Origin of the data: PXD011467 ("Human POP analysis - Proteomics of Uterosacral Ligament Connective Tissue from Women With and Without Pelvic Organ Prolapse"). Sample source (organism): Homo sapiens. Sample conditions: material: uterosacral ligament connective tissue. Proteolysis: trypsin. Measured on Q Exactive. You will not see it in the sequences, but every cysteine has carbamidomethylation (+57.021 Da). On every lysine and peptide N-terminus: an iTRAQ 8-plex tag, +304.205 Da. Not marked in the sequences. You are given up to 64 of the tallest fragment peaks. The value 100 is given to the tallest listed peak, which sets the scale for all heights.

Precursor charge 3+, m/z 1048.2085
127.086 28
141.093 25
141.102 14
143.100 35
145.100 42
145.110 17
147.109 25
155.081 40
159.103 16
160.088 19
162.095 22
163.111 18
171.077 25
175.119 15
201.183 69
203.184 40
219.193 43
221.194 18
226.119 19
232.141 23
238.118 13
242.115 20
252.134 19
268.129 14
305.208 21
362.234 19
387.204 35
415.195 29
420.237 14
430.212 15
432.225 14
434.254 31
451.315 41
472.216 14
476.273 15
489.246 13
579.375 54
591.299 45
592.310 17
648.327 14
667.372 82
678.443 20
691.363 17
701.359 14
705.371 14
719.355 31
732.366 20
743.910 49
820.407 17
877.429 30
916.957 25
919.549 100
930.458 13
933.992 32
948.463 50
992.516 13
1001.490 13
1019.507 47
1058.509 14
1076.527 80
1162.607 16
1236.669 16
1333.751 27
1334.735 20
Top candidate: Q(deam)GVDLEQSRKEEEQQM(ox)LQDAR [doubtful, 15%]; QGVDLEQSRKEEEQQM(ox)LQDAR picked at isotope +1 [doubtful, 15%]; other [leaning, 70%]
Precursor neutral mass: 3141.604 Da
Ion assignments for the first candidate: 434.254 [b1] | 877.429 [y7] | 1162.607 [b8] | 175.119 [y1] | 430.212 [y7-H2O²⁺] | 705.371 [b4] | 472.216 [y4-NH3] | 489.246 [y4] | 930.458 [b6-NH3]